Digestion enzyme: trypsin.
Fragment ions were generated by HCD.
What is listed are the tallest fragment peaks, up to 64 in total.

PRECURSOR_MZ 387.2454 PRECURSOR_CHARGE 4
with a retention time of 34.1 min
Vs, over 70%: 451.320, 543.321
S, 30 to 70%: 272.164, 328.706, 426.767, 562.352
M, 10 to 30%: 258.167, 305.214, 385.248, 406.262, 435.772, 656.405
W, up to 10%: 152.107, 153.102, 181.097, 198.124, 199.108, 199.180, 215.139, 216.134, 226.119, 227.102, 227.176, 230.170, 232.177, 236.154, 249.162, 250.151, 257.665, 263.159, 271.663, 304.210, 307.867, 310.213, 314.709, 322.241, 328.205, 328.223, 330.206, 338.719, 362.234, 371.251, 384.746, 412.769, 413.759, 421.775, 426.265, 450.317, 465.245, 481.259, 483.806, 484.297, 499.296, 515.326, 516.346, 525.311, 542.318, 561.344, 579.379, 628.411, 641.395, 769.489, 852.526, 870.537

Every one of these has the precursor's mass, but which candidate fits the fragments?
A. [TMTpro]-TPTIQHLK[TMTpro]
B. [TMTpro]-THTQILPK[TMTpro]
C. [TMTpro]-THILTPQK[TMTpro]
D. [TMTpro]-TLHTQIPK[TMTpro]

Result: C, [TMTpro]-THILTPQK[TMTpro]. Per candidate, the matched b and y ions number 2 for A, 4 for B, 13 for C and 4 for D.

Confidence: high, 99%
Explained peaks: 181.097 TP-H2O internal; 198.124 PQ-CO internal; 199.108 TP internal; 199.180 IL-CO internal; 215.139 LT internal; 226.119 PQ internal; 227.176 IL internal; 263.159 b2-H2O++; 272.164 b2++; 305.214 tag ion; 310.213 ILT-H2O internal; 328.223 ILT internal; 328.706 b3++; 330.206 y3-NH3++; 338.719 y3++; 385.248 b4++; 406.262 b1; 426.767 b5-H2O++; 435.772 b5++; 451.320 y1; 484.297 b6++; 515.326 a2; 525.311 b2-H2O; 543.321 b2; 562.352 y2-NH3; 579.379 y2; 628.411 a3; 656.405 b3; 769.489 b4; 852.526 b5-H2O; 870.537 b5